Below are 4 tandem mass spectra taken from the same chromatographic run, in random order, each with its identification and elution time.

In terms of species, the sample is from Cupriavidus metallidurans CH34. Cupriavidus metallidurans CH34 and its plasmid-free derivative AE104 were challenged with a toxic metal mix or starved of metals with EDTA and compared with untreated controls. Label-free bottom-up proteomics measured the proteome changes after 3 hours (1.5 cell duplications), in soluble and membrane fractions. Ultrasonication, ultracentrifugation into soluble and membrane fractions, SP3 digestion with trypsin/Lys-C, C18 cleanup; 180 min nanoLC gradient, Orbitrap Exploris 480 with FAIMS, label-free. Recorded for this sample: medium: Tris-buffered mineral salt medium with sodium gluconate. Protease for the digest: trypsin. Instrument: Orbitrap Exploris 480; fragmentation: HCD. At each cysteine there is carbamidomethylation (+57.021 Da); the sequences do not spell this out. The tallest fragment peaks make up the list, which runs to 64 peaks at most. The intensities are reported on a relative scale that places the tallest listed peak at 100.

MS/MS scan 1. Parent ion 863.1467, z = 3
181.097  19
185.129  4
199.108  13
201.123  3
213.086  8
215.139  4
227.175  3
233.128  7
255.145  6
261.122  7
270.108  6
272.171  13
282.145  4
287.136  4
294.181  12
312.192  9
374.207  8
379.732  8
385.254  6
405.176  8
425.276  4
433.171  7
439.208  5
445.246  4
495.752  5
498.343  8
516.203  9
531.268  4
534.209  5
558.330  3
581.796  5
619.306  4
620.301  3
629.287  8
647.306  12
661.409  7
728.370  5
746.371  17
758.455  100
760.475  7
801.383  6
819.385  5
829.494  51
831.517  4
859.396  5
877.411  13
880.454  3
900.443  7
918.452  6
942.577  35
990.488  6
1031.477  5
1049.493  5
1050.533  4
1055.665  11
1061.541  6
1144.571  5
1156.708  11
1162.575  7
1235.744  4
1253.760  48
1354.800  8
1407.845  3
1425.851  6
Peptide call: ATPDGYTIVMLATPTLLAPYLLPR
ID confidence: 99%
Fragment annotation:
181.097  19 = TP-H2O internal
185.129  4 = LA internal
199.108  13 = TP internal
201.123  3 = n/a
213.086  8 = PD internal
215.139  4 = TI internal
227.175  3 = LL internal
233.128  7 = PY-CO internal
255.145  6 = y(2)-NH3
261.122  7 = PY internal
270.108  6 = PDG internal
272.171  13 = y(2)
282.145  4 = n/a
287.136  4 = n/a
294.181  12 = PTL-H2O internal
312.192  9 = PTL internal
374.207  8 = PYL internal
379.732  8 = y(6)^2+
385.254  6 = y(3)
405.176  8 = n/a
425.276  4 = PTLL internal
433.171  7 = PDGY internal
439.208  5 = n/a
445.246  4 = TIVM internal
495.752  5 = n/a
498.343  8 = y(4)
516.203  9 = n/a
531.268  4 = n/a
534.209  5 = n/a
558.330  3 = n/a
581.796  5 = n/a
619.306  4 = n/a
620.301  3 = n/a
629.287  8 = n/a
647.306  12 = PDGYTI internal
661.409  7 = y(5)
728.370  5 = n/a
746.371  17 = n/a
758.455  100 = y(6)
760.475  7 = n/a
801.383  6 = b(8)-H2O
819.385  5 = b(8)
829.494  51 = y(7)
831.517  4 = n/a
859.396  5 = n/a
877.411  13 = n/a
880.454  3 = n/a
900.443  7 = b(9)-H2O
918.452  6 = b(9)
942.577  35 = y(8)
990.488  6 = n/a
1031.477  5 = b(10)-H2O
1049.493  5 = b(10)
1050.533  4 = n/a
1055.665  11 = y(9)
1061.541  6 = n/a
1144.571  5 = b(11)-H2O
1156.708  11 = y(10)
1162.575  7 = b(11)
1235.744  4 = y(11)-H2O
1253.760  48 = y(11)
1354.800  8 = y(12)
1407.845  3 = y(13)-H2O
1425.851  6 = y(13)
tR = 173.5 min

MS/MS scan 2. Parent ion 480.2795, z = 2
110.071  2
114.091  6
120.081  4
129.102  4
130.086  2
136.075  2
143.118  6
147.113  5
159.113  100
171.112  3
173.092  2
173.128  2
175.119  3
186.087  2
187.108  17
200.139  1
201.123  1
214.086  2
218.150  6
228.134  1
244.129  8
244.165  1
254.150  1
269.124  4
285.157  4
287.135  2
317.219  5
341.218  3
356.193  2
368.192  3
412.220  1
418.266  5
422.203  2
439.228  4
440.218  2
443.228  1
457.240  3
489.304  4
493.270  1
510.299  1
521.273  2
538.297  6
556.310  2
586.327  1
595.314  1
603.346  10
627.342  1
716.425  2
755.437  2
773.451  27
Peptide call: SVGLNATVAK
ID confidence: 99%
Fragment annotation:
110.071  2 = n/a
114.091  6 = n/a
120.081  4 = n/a
129.102  4 = y(1)-H2O
130.086  2 = y(1)-NH3
136.075  2 = n/a
143.118  6 = GL-CO internal
147.113  5 = y(1)
159.113  100 = a(2)
171.112  3 = GL internal
173.092  2 = AT internal
173.128  2 = n/a
175.119  3 = n/a
186.087  2 = NA internal
187.108  17 = b(2)
200.139  1 = y(2)-H2O
201.123  1 = y(2)-NH3
214.086  2 = n/a
218.150  6 = y(2)
228.134  1 = LN internal
244.129  8 = b(3)
244.165  1 = n/a
254.150  1 = n/a
269.124  4 = NAT-H2O internal
285.157  4 = GLN internal
287.135  2 = NAT internal
317.219  5 = y(3)
341.218  3 = n/a
356.193  2 = GLNA internal
368.192  3 = n/a
412.220  1 = n/a
418.266  5 = y(4)
422.203  2 = n/a
439.228  4 = n/a
440.218  2 = n/a
443.228  1 = n/a
457.240  3 = n/a
489.304  4 = y(5)
493.270  1 = n/a
510.299  1 = n/a
521.273  2 = n/a
538.297  6 = n/a
556.310  2 = n/a
586.327  1 = n/a
595.314  1 = n/a
603.346  10 = y(6)
627.342  1 = n/a
716.425  2 = y(7)
755.437  2 = y(8)-H2O
773.451  27 = y(8)
tR = 36.1 min

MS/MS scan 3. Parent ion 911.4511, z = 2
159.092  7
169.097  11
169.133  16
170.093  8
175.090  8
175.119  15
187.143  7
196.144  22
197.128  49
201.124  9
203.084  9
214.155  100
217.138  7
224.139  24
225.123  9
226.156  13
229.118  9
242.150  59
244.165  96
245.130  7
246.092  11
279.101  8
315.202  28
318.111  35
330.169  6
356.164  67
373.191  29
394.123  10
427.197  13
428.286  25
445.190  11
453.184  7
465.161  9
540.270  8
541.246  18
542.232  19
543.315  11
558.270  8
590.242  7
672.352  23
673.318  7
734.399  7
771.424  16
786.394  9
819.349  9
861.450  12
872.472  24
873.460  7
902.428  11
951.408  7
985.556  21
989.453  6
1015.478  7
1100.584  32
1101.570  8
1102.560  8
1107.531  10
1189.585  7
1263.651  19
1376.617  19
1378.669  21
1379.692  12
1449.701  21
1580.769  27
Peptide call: QLMADYDLTVEDIAPK
ID confidence: 99%
Fragment annotation:
159.092  7 = n/a
169.097  11 = AP internal
169.133  16 = n/a
170.093  8 = n/a
175.090  8 = MA-CO internal
175.119  15 = n/a
187.143  7 = n/a
196.144  22 = n/a
197.128  49 = n/a
201.124  9 = TV internal
203.084  9 = MA internal
214.155  100 = a(2)
217.138  7 = LM-CO internal
224.139  24 = b(2)-H2O
225.123  9 = b(2)-NH3
226.156  13 = y(2)-H2O
229.118  9 = DL internal
242.150  59 = b(2)
244.165  96 = y(2)
245.130  7 = LM internal
246.092  11 = n/a
279.101  8 = n/a
315.202  28 = y(3)
318.111  35 = MAD internal
330.169  6 = n/a
356.164  67 = b(3)-NH3
373.191  29 = b(3)
394.123  10 = DYD internal
427.197  13 = b(4)-NH3
428.286  25 = y(4)
445.190  11 = TVED internal
453.184  7 = n/a
465.161  9 = ADYD internal
540.270  8 = n/a
541.246  18 = b(5)-H2O
542.232  19 = b(5)-NH3
543.315  11 = y(5)
558.270  8 = n/a
590.242  7 = n/a
672.352  23 = y(6)
673.318  7 = n/a
734.399  7 = n/a
771.424  16 = y(7)
786.394  9 = n/a
819.349  9 = n/a
861.450  12 = n/a
872.472  24 = y(8)
873.460  7 = n/a
902.428  11 = n/a
951.408  7 = n/a
985.556  21 = y(9)
989.453  6 = n/a
1015.478  7 = n/a
1100.584  32 = y(10)
1101.570  8 = n/a
1102.560  8 = n/a
1107.531  10 = n/a
1189.585  7 = n/a
1263.651  19 = y(11)
1376.617  19 = b(12)-H2O
1378.669  21 = y(12)
1379.692  12 = n/a
1449.701  21 = y(13)
1580.769  27 = y(14)
tR = 109.1 min

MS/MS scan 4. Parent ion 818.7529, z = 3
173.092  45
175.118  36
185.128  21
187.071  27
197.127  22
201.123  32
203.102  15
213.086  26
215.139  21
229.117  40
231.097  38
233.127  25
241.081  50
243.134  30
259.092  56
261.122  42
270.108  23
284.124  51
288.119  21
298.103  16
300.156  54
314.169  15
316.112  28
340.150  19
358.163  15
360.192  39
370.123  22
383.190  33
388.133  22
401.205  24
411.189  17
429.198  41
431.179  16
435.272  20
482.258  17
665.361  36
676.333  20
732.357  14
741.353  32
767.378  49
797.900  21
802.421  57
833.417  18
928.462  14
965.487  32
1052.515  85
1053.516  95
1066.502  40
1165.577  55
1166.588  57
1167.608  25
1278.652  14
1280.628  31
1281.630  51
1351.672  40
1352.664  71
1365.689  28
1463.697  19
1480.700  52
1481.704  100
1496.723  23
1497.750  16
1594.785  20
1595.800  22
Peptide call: EGTLVVPYVMSLVNNAPHATEGR
ID confidence: 99%
Fragment annotation:
173.092  45 = n/a
175.118  36 = y(1)
185.128  21 = n/a
187.071  27 = b(2)
197.127  22 = n/a
201.123  32 = n/a
203.102  15 = n/a
213.086  26 = n/a
215.139  21 = n/a
229.117  40 = n/a
231.097  38 = n/a
233.127  25 = n/a
241.081  50 = n/a
243.134  30 = n/a
259.092  56 = n/a
261.122  42 = n/a
270.108  23 = b(3)-H2O
284.124  51 = n/a
288.119  21 = b(3)
298.103  16 = n/a
300.156  54 = n/a
314.169  15 = n/a
316.112  28 = n/a
340.150  19 = n/a
358.163  15 = n/a
360.192  39 = n/a
370.123  22 = n/a
383.190  33 = b(4)-H2O
388.133  22 = n/a
401.205  24 = b(4)
411.189  17 = n/a
429.198  41 = n/a
431.179  16 = n/a
435.272  20 = n/a
482.258  17 = b(5)-H2O
665.361  36 = n/a
676.333  20 = n/a
732.357  14 = n/a
741.353  32 = n/a
767.378  49 = y(7)
797.900  21 = n/a
802.421  57 = n/a
833.417  18 = n/a
928.462  14 = y(17)^2+
965.487  32 = n/a
1052.515  85 = n/a
1053.516  95 = n/a
1066.502  40 = y(10)
1165.577  55 = y(11)
1166.588  57 = y(11) isotope
1167.608  25 = n/a
1278.652  14 = y(12)
1280.628  31 = n/a
1281.630  51 = n/a
1351.672  40 = n/a
1352.664  71 = n/a
1365.689  28 = y(13)
1463.697  19 = n/a
1480.700  52 = n/a
1481.704  100 = n/a
1496.723  23 = y(14)
1497.750  16 = n/a
1594.785  20 = n/a
1595.800  22 = y(15)
Probable second peptide in the scan: ATEEELDAIEADISYHTELFR, charge 3, m/z 818.06; its peaks: 173.092 -> b(2), 431.179 -> b(4), 435.272 -> y(3), 665.361 -> y(5), 802.421 -> y(6), 965.487 -> y(7), 1052.515 -> y(8), 1280.628 -> y(10), 1351.672 -> y(11), 1480.700 -> y(12)
tR = 136.8 min